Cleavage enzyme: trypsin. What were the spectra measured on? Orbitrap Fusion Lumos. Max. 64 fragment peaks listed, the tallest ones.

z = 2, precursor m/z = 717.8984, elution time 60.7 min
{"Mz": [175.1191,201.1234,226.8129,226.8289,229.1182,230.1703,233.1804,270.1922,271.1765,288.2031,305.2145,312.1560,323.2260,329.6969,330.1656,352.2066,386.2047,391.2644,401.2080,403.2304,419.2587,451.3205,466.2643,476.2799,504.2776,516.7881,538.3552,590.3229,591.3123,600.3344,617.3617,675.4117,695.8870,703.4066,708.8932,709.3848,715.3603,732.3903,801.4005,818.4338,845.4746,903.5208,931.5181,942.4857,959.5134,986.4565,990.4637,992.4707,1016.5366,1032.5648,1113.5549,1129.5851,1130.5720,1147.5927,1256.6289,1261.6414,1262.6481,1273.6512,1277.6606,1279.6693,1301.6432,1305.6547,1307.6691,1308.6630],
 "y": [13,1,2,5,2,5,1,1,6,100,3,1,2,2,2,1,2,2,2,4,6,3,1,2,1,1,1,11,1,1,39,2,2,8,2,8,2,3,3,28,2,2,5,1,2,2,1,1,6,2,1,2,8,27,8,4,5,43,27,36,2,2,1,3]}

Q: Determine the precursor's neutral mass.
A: Mass (neutral) 1433.782 Da, computed as (m/z − 1.00728) × 2.

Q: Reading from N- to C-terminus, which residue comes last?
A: Arginine [R].

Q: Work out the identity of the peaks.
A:
m/z 288.2031: y2
m/z 617.3617: y5
m/z 818.4338: b5
m/z 1147.5927: b8
m/z 175.1191: y1
m/z 590.3229: b3
m/z 709.3848: precursor-NH3 2+
m/z 703.4066: b4
m/z 1130.5720: b8-NH3
m/z 419.2587: b1
m/z 271.1765: y2-NH3
m/z 1016.5366: y9
m/z 931.5181: b6
m/z 403.2304: y3
m/z 732.3903: y6
m/z 801.4005: b5-NH3
m/z 305.2145: tag ion
m/z 1032.5648: b7
m/z 675.4117: a4
m/z 330.1656: DLT internal
m/z 1129.5851: b8-H2O
m/z 708.8932: precursor-H2O 2+
m/z 845.4746: y7
m/z 386.2047: y3-NH3
m/z 391.2644: a1
m/z 476.2799: b2
m/z 229.1182: ID internal
m/z 959.5134: y8
m/z 903.5208: a6
m/z 715.3603: y6-NH3
m/z 201.1234: ID-CO internal
m/z 504.2776: y4
m/z 600.3344: y5-NH3
m/z 270.1922: y2-H2O
m/z 312.1560: DLT-H2O internal
m/z 942.4857: y8-NH3

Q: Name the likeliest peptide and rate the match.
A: (+304.21)-NGNIDLTDLR [0.99]

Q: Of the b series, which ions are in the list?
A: b1, b2, b3, b4, b5, b6, b7 and b8.

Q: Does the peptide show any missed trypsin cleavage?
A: No.

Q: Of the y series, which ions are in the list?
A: y1, y2, y3, y4, y5, y6, y7, y8 and y9.

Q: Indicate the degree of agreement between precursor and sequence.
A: Calculated m/z 717.8972 implies an error of +1.6 ppm.